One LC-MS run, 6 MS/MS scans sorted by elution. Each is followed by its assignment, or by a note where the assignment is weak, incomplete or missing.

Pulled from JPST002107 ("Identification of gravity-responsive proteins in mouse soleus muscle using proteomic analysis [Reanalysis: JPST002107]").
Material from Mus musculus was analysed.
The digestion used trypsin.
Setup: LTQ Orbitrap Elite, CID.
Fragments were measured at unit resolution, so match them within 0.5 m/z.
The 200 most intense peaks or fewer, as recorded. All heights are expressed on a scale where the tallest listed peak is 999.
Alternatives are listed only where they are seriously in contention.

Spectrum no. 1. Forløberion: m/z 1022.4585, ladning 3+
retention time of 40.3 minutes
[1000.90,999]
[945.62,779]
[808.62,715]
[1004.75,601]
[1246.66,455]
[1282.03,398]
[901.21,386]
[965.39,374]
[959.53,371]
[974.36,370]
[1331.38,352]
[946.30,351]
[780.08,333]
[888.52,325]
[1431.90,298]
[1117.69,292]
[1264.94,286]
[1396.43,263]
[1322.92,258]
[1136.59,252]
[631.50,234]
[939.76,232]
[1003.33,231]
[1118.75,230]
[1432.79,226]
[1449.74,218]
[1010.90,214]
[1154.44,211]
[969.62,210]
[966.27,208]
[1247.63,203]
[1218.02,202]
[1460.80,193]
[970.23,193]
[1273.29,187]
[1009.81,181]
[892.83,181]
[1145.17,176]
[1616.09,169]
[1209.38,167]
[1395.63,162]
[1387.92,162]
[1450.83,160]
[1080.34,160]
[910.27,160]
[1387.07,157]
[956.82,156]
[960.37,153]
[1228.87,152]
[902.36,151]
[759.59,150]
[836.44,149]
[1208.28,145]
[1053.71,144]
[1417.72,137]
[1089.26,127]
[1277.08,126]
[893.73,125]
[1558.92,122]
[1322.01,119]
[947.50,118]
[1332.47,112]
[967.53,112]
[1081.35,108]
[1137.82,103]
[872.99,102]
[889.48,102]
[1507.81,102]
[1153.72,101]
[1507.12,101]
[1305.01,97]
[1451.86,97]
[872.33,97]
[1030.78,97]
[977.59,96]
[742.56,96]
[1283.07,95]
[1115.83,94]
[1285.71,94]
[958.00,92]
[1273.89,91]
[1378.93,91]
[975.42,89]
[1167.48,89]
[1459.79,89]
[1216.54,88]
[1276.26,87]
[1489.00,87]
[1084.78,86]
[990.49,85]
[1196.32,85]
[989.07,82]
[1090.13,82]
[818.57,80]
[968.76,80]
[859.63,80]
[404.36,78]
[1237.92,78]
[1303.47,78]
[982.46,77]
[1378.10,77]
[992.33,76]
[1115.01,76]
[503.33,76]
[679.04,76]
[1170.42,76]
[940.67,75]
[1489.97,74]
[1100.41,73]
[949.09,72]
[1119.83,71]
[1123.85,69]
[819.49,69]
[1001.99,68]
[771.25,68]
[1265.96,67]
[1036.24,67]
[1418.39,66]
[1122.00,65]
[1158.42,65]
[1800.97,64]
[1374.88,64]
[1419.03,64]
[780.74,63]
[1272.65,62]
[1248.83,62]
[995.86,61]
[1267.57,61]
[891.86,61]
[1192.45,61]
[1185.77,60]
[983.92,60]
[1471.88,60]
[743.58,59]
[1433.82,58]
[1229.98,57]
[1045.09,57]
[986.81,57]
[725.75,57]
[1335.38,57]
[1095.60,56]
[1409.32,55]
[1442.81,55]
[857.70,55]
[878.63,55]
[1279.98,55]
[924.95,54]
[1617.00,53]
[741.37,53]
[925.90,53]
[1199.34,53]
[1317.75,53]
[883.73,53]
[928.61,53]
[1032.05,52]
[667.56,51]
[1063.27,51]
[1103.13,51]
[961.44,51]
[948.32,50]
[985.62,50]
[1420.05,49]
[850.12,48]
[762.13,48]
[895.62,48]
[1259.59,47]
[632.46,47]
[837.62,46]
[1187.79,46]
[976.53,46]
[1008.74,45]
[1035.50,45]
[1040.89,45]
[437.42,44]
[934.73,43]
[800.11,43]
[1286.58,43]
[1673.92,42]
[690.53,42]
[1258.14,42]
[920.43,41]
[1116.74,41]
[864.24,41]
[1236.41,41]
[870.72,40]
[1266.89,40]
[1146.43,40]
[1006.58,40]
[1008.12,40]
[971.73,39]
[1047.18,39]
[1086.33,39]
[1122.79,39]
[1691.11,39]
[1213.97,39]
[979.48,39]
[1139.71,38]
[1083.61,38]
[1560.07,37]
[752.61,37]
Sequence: ETPWHGQGQDQGQGPSQESAAEQGAVEKQ with an M+1 precursor
Reliability: favoured, 65%
Runners-up: ETPWHGQGQDQGQ(+0.98)GPSQESAAEQGAVEKQ [outside chance, 10%]; ETPWHGQGQDQ(+0.98)GQGPSQESAAEQGAVEKQ [outside chance, 5%]; other [outside chance, 20%]
Explained peaks under the best match: 945.62 [y27 3+] | 808.62 [y16 2+] | 1246.66 [y12] | 1282.03 [b25 2+] | 901.21 [y18 2+] | 965.39 [y19 2+] | 959.53 [y9] | 974.36 [b18 2+] | 1331.38 [b26 2+] | 780.08 [y15 2+] | 888.52 [y8] | 1117.69 [y11] | 1136.59 [b10] | 631.50 [y6] | 1118.75 [y11 isotope] | 1449.74 [b13] | 1395.63 [b27 2+] | 1450.83 [b13 isotope] | 910.27 [b17 2+] | 960.37 [y9 isotope] | 759.59 [y7] | 836.44 [b7] | 1053.71 [b20 2+] | 1417.72 [y27 2+] | 1089.26 [b21 2+] | 1558.92 [y15] | 889.48 [y8 isotope] | 1153.72 [b22 2+] | 1276.26 [y25 2+] | 404.36 [y3] | 503.33 [y4] | 1800.97 [y18] | 632.46 [y6 isotope] | 837.62 [b7 isotope] | 1560.07 [y15 isotope]

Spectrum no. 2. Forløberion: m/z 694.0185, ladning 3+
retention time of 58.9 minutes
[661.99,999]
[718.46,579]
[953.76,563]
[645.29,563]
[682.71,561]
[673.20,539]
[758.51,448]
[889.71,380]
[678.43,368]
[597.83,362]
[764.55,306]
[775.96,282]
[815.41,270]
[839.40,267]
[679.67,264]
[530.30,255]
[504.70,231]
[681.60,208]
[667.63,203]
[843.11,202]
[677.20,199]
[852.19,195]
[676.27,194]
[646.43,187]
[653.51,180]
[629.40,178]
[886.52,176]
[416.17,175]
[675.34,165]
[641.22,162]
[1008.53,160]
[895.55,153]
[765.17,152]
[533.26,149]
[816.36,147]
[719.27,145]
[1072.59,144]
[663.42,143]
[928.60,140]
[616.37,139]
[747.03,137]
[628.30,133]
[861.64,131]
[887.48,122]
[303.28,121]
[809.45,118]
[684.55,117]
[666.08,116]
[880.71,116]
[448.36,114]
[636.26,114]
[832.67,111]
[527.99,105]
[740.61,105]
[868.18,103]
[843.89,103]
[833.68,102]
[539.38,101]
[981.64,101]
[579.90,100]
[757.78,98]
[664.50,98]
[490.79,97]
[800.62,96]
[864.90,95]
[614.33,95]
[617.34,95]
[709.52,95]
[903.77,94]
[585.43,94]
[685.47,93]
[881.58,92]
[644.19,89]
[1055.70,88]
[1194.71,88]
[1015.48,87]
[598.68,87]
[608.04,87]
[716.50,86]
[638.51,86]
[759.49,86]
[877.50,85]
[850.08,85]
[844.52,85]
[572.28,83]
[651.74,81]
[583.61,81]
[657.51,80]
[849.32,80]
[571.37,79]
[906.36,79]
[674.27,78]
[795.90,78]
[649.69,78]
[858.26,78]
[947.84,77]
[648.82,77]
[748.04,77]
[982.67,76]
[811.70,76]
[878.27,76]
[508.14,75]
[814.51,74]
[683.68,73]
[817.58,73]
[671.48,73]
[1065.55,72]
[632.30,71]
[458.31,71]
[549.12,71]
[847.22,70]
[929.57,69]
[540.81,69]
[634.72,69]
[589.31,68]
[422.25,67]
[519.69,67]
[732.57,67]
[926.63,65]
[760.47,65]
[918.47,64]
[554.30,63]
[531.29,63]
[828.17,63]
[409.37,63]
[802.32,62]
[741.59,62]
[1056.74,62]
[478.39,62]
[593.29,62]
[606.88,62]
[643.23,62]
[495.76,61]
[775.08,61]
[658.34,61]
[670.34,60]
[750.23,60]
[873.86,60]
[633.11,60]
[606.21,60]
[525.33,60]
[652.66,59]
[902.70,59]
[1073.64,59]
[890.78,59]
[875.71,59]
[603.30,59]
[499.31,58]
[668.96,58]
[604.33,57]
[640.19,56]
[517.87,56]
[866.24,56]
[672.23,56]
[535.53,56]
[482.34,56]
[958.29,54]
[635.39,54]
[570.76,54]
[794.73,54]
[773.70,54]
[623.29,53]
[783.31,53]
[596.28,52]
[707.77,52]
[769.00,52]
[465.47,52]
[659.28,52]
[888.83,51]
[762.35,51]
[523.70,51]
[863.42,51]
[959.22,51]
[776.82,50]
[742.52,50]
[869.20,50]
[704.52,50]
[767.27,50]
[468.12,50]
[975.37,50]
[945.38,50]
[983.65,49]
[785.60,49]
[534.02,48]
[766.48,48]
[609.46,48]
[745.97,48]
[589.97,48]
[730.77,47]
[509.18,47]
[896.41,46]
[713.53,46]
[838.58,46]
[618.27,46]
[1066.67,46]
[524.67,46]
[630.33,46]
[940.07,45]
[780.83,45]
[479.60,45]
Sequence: (+57.02)-KHADSVAELGEQIDNLQR
Reliability: uncertain, 55%
Runners-up: K(+57.02)HADSVAELGEQIDNLQR [outside chance, 10%]; other [outside chance, 35%]
These differ only in where the modification sits.
Explained peaks under the best match: 661.99 [b12 2+] | 718.46 [b13 2+] | 953.76 [b17 2+] | 645.29 [y5] | 758.51 [y6] | 889.71 [b16 2+] | 597.83 [b11 2+] | 775.96 [b14 2+] | 530.30 [y4] | 504.70 [b9 2+] | 646.43 [y5 isotope] | 886.52 [y7] | 416.17 [y3] | 1008.53 [b9] | 895.55 [b8] | 533.26 [b10 2+] | 1072.59 [y9] | 887.48 [y7 isotope] | 303.28 [y2] | 448.36 [b8 2+] | 1194.71 [b11] | 1015.48 [y8] | 759.49 [y6 isotope] | 1065.55 [b10] | 531.29 [y4 isotope] | 1073.64 [y9 isotope] | 596.28 [b5] | 896.41 [b8 isotope] | 1066.67 [b10 isotope]

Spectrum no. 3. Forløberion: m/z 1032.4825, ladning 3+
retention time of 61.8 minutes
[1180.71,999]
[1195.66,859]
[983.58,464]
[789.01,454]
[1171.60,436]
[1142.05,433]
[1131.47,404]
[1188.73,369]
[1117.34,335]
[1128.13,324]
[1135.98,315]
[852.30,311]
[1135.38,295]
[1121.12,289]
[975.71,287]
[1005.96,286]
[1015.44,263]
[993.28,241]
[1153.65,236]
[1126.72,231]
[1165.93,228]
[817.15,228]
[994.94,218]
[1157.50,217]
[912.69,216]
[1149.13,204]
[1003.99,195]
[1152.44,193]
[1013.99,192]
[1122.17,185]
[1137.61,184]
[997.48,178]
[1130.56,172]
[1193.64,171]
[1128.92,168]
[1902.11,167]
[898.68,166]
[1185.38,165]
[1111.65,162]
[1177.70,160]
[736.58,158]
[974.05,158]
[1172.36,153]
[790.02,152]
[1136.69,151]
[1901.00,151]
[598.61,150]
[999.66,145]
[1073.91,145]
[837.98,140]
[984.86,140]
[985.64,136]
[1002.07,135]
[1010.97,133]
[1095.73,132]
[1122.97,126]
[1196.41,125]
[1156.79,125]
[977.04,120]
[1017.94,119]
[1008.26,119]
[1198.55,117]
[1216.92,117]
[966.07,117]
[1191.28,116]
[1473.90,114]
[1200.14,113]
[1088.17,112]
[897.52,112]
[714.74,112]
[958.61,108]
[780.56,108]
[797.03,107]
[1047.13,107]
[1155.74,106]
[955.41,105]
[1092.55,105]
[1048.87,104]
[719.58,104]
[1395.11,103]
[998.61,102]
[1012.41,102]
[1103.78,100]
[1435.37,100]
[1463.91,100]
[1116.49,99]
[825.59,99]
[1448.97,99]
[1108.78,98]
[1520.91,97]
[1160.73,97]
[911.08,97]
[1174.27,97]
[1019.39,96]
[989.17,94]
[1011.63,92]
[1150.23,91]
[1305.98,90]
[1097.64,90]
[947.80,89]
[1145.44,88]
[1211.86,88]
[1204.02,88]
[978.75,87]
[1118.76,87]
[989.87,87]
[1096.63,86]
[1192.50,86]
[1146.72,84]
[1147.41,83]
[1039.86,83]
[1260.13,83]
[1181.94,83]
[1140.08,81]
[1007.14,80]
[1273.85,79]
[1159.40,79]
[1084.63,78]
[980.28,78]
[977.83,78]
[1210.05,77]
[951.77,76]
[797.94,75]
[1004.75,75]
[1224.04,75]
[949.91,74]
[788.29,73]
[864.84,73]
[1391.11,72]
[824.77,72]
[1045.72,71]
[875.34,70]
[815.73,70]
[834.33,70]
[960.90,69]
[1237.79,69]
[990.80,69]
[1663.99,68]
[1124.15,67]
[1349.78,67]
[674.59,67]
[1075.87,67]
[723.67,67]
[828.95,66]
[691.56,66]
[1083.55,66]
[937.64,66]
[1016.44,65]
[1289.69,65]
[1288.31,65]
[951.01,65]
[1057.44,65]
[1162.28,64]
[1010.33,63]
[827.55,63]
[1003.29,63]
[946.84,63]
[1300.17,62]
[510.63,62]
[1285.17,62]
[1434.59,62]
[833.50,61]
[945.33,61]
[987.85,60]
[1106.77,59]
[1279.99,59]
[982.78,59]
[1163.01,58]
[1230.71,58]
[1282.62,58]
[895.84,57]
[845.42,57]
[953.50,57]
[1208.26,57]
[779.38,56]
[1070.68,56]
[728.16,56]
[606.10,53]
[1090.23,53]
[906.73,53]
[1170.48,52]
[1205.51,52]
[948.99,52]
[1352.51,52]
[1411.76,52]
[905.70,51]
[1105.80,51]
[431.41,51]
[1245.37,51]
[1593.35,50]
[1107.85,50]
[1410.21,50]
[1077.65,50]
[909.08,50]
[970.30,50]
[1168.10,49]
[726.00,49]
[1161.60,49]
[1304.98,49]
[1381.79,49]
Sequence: no peptide assigned

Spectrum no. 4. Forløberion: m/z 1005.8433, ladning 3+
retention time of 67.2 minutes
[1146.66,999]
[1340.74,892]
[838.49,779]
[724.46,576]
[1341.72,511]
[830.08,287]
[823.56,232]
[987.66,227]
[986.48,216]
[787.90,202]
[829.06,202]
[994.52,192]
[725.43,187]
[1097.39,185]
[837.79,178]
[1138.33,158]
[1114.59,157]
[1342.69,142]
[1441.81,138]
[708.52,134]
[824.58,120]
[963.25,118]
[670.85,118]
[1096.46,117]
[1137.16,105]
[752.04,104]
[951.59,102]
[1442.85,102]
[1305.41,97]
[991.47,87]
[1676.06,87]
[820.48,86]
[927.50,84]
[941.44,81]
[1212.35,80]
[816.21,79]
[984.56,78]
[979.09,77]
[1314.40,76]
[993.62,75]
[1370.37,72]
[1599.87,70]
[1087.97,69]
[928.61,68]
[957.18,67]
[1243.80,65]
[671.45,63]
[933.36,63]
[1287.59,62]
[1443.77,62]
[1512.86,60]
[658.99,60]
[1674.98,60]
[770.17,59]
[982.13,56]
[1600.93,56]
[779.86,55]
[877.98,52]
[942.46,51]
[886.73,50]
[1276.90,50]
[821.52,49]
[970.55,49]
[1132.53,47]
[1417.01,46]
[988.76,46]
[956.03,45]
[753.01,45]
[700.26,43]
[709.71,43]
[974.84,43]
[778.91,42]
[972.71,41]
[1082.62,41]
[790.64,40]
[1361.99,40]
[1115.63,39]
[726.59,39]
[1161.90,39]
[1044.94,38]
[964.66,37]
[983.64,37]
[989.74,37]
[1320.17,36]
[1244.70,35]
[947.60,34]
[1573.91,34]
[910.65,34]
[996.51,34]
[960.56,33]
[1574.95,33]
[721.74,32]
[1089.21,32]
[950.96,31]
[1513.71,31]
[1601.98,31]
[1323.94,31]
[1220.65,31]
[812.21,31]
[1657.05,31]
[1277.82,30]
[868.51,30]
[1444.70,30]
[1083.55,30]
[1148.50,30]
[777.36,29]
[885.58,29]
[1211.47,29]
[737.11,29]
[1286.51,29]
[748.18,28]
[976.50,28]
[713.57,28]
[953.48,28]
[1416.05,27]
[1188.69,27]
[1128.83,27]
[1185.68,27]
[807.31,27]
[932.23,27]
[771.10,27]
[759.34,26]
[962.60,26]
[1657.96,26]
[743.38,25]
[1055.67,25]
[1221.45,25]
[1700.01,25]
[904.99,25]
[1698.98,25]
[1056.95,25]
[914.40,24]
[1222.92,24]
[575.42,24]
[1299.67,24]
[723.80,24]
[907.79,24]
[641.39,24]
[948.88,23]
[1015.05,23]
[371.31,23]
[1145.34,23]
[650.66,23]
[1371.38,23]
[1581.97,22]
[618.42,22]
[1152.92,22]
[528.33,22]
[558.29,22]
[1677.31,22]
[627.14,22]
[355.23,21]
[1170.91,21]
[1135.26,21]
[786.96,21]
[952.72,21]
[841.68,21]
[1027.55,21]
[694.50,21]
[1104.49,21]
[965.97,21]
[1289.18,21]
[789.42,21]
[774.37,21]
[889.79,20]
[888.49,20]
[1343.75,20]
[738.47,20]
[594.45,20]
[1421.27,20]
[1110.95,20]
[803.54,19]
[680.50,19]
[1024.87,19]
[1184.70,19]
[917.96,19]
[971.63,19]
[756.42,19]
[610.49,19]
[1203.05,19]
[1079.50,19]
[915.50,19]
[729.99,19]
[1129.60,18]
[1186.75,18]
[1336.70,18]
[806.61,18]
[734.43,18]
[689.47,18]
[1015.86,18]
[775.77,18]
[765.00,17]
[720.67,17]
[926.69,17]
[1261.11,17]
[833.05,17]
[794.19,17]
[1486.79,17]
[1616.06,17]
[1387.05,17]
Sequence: KFIWTNHKFN(+0.98)VSATPEQYVPYSTTR
Reliability: uncertain, 55%
Runners-up: KFIWTNHKFNVSATPEQYVPYSTTR with an M+1 precursor [outside chance, 10%]; KFIWTN(+0.98)HKFNVSATPEQYVPYSTTR [outside chance, 10%]; KFIWTNHKFNVSATPEQ(+0.98)YVPYSTTR [outside chance, 5%]; other [outside chance, 20%]
Explained peaks under the best match: 1146.66 [b19 2+] | 1340.74 [y11] | 838.49 [b14 2+] | 724.46 [y6] | 1341.72 [y11 isotope] | 823.56 [y7] | 986.48 [y8] | 787.90 [b13 2+] | 725.43 [y6 isotope] | 1097.39 [b18 2+] | 1114.59 [y9] | 1441.81 [y12] | 824.58 [y7 isotope] | 963.25 [y24 3+] | 670.85 [y11 2+] | 951.59 [b16 2+] | 1442.85 [y12 isotope] | 1305.41 [y22-H2O 2+] | 1676.06 [b14] | 927.50 [b7] | 1212.35 [y21-H2O 2+] | 1599.87 [y14] | 1512.86 [y13] | 1600.93 [y14 isotope] | 1115.63 [y9 isotope] | 1513.71 [y13 isotope] | 1055.67 [b8] | 1700.01 [y15 isotope] | 1698.98 [y15] | 575.42 [b4] | 371.31 [b3-H2O]

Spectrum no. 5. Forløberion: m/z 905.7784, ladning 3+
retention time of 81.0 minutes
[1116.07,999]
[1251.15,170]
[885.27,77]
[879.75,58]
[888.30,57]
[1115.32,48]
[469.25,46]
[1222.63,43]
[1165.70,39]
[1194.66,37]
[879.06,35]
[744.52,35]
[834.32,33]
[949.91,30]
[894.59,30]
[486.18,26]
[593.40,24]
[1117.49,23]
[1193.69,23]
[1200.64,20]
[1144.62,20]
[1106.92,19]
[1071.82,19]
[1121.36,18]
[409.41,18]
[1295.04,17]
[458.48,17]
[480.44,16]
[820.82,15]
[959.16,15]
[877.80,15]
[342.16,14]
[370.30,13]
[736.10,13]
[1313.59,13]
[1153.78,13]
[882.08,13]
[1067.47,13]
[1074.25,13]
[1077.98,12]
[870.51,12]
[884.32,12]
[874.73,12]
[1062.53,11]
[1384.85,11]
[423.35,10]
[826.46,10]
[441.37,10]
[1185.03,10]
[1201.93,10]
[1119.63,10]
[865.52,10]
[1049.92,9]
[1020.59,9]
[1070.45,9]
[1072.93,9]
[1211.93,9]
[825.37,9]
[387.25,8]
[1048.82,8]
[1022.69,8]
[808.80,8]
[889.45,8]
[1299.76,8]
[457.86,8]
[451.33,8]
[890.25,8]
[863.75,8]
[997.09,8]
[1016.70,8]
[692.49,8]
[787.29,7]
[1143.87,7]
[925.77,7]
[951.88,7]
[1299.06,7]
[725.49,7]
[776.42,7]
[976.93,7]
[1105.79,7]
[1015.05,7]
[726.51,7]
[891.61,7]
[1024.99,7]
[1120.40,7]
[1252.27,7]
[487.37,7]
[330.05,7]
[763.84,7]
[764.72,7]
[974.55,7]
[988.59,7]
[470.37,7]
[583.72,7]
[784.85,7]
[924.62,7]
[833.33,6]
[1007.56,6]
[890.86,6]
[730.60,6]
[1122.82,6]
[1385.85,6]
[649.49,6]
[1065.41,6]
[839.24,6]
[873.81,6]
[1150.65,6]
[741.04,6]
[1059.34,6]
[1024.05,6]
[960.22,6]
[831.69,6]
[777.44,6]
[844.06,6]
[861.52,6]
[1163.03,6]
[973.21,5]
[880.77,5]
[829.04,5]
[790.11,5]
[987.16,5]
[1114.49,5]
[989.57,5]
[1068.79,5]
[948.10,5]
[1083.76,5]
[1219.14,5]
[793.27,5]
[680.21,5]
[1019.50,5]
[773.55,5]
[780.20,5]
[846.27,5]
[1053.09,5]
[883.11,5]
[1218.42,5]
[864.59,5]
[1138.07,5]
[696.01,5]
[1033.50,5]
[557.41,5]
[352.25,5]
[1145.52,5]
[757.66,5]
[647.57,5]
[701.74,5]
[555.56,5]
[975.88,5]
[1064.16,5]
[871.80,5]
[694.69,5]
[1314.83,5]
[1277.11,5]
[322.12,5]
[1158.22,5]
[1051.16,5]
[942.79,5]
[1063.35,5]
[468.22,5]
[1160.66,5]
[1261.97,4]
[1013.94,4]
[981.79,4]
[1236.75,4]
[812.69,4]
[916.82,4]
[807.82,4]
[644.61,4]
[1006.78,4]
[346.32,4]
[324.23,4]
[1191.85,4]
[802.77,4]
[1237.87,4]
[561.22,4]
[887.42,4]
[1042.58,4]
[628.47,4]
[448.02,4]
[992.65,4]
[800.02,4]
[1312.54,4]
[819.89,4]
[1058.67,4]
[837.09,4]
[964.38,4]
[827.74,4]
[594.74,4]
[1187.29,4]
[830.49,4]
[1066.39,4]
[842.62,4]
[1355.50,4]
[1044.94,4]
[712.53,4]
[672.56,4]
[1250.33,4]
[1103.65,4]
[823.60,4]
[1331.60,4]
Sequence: unidentified

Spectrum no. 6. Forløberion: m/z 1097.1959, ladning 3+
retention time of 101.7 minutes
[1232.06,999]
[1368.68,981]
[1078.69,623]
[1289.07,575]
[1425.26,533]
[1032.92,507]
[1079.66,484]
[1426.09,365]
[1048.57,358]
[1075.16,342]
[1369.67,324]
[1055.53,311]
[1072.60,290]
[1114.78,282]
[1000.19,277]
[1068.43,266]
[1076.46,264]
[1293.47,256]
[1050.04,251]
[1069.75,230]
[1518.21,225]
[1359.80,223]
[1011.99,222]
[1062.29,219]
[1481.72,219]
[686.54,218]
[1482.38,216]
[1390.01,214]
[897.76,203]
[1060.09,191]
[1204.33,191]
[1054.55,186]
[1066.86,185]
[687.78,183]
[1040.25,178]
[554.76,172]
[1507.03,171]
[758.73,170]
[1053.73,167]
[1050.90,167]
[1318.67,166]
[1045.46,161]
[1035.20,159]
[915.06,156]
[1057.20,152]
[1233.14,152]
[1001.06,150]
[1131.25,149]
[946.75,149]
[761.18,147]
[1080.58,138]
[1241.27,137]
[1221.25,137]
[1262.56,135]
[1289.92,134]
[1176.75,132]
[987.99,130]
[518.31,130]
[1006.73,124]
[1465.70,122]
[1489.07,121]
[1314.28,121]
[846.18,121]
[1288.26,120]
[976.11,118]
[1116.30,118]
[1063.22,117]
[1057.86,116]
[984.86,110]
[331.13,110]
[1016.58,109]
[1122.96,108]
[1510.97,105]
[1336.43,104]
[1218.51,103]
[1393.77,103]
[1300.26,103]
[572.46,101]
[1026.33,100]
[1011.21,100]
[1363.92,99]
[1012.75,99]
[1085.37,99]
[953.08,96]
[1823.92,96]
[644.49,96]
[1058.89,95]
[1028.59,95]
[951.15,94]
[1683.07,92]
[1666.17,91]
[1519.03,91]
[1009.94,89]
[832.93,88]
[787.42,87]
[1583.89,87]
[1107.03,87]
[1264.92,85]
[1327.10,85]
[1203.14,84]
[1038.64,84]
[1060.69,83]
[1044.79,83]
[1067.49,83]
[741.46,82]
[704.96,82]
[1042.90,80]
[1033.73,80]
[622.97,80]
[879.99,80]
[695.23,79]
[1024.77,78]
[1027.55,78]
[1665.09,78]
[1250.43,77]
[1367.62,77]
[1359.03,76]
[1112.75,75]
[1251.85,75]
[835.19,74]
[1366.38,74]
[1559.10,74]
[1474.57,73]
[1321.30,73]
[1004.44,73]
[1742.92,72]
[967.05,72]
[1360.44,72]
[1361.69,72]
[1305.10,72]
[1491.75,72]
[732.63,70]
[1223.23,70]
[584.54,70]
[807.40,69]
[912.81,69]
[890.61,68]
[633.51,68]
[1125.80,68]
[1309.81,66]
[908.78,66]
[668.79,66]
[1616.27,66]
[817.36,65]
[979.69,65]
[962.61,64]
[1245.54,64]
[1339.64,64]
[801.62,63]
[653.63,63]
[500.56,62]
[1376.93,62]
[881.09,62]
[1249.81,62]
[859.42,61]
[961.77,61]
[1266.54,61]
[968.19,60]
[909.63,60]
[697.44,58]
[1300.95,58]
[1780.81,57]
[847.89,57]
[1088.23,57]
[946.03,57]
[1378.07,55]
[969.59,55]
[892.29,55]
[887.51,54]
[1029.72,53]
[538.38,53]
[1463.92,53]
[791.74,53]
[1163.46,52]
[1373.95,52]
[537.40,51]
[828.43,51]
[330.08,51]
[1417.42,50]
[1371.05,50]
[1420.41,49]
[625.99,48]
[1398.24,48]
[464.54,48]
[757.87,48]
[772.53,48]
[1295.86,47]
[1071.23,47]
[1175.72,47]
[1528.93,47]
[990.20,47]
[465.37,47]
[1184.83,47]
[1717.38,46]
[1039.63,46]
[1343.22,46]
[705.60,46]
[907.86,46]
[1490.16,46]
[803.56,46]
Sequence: AAIANLC(+57.02)IGDLITAIDGEDTSSM(+15.99)THLEAQN(+0.98)K
Reliability: favoured, 65%
Runners-up: AAIANLC(+57.02)IGDLITAIDGEDTSSM(+15.99)THLEAQ(+0.98)NK [outside chance, 20%]; other [outside chance, 15%]
These differ only in where the modification sits.
Explained peaks under the best match: 1232.06 [y23 2+] | 1368.68 [y25 2+] | 1289.07 [y24 2+] | 1425.26 [y26 2+] | 1032.92 [y19 2+] | 1482.38 [y27 2+] | 1262.56 [y11] | 1510.97 [b15] | 1683.07 [b17] | 832.93 [y15 2+ or b17-H2O 2+] | 890.61 [y16 2+]